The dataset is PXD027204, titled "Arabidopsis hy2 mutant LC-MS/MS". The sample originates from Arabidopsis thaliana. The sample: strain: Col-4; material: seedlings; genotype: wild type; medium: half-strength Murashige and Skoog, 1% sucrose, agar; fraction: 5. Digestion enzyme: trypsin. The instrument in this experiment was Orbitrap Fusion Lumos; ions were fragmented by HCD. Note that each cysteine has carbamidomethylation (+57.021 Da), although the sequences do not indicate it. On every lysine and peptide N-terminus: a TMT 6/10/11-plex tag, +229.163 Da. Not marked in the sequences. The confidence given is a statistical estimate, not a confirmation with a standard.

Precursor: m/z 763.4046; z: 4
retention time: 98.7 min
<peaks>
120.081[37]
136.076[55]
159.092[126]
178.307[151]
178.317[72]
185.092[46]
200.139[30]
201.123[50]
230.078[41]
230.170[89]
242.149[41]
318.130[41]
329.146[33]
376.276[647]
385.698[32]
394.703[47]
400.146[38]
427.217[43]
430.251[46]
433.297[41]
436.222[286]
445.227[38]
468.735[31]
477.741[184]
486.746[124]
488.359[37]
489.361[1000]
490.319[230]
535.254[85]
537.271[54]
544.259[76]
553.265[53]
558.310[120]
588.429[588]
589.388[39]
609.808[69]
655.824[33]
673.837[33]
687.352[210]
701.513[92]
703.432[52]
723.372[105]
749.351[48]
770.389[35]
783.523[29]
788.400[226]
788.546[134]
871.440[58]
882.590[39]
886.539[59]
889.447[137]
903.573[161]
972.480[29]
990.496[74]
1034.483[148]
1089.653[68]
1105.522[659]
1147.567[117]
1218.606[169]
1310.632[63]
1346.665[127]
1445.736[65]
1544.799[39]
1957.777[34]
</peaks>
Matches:
- EAQETTTDIQVVNDSTWDSLVLK [99%]
Molecular formula: C127[13C]8H218N30[15N]2O47
Monoisotopic mass: 3049.5861 Da
Precursor mass error: +1.0 ppm
Bond coverage: 18 of 22
Cleavage: one end was not made by the enzyme
Order taken from the database: E1-A2, N13-T16
Labelled peaks:
  159.092 imm. W
  201.123 internal SL
  230.078 internal ND
  230.170 tag ion
  242.149 internal IQ
  318.130 internal TTD
  329.146 internal AQE
  376.276 y1+
  430.251 b2+
  489.361 y2+
  558.310 b3+
  588.429 y3+
  687.352 b4+
  701.513 y4+
  770.389 b5-H2O+
  788.400 b5+
  788.546 y5+
  871.440 b6-H2O+
  886.539 y6-NH3+
  889.447 b6+
  903.573 y6+
  972.480 b7-H2O+
  990.496 b7+
  1089.653 y7+
  1105.522 b8+
  1218.606 b9+
  1346.665 b10+
  1445.736 b11+
  1544.799 b12+